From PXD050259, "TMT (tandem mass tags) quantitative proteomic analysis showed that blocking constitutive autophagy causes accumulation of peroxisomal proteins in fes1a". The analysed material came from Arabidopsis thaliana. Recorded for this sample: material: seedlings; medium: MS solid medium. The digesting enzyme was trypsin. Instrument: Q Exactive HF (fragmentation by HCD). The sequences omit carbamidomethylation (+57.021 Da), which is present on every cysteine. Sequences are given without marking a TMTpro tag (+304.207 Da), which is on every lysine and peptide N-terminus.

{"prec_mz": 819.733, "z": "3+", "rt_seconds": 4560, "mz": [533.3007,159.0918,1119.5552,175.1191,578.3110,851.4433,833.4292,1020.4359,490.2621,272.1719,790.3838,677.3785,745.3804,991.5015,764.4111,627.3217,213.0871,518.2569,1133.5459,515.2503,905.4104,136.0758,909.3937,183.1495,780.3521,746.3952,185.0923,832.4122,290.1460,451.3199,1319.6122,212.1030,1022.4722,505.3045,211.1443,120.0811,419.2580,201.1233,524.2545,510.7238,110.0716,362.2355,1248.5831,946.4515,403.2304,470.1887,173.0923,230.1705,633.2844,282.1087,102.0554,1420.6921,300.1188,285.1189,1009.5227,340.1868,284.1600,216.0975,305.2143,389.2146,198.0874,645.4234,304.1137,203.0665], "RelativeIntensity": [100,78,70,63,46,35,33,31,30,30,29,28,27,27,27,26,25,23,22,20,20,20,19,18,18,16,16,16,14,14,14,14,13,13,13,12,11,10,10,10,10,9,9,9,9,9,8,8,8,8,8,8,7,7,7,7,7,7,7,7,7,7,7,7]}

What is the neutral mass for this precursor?
A neutral mass of 2456.177 Da follows from (m/z − 1.00728) × 3.

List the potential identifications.
GTDVSSWTAEPLEFDEVDR (0.99)

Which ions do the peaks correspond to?
175.1191	y1 +R
290.1460	y2 +D
389.2146	y3 +V
518.2569	y4 +E
633.2844	y5 +D
780.3521	y6 +F
909.3937	y7 +E
1022.4722	y8 +L
1248.5831	y10 +EP
1319.6122	y11 +A
362.2355	b1 +G
578.3110	b3 +TD
677.3785	b4 +V
764.4111	b5 +S
851.4433	b6 +S
746.3952	b5-H2O
833.4292	b6-H2O
340.1868	internal EPL
102.0554	immonium E
120.0811	immonium F
159.0918	immonium W
305.2143	tag ion

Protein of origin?
Cytochrome P450 86A2 (CYP86A2, O23066), residues 346 to 364; it is shared, with other genes numbering 1.

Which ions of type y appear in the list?
y1, y2, y3, y4, y5, y6, y7, y8, y10 and y11.

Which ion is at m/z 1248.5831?
The peak at m/z 1248.5831 is y10: the last 10 residues (EPLEFDEVDR), charge 1+.